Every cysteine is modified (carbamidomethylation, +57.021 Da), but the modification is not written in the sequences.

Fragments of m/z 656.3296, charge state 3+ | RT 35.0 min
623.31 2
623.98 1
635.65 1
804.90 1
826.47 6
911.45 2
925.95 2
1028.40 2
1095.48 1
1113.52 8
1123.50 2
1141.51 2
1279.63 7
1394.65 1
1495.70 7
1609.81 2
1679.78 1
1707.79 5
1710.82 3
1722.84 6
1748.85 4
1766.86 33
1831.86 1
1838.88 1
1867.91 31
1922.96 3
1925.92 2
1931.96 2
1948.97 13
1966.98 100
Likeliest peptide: VTGTITDGTGSLPGANVQIK and a calcium ion in place of two protons (+37.947 Da), position not fixed by the fragments
Confidence: 0.40
Other candidates: another sequence or form [0.60]
Neutral mass: 1965.967 Da
Marked peaks: 826.47 = y8; 1394.65 = y14; 1495.70 = y15; 804.90 = y16++; 1766.86 = y18; 1867.91 = y19; 623.31 = y19+++; 1141.51 = b12; 1707.79 = b18; 1748.85 = y18-H2O; 925.95 = y19-NH3++; 1123.50 = b12-H2O; 1113.52 = a12; 1966.98 = p

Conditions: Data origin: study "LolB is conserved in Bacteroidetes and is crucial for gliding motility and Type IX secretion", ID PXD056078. The sample was prepared from Flavobacterium johnsoniae. The protease used was trypsin. MS used: timsTOF Pro.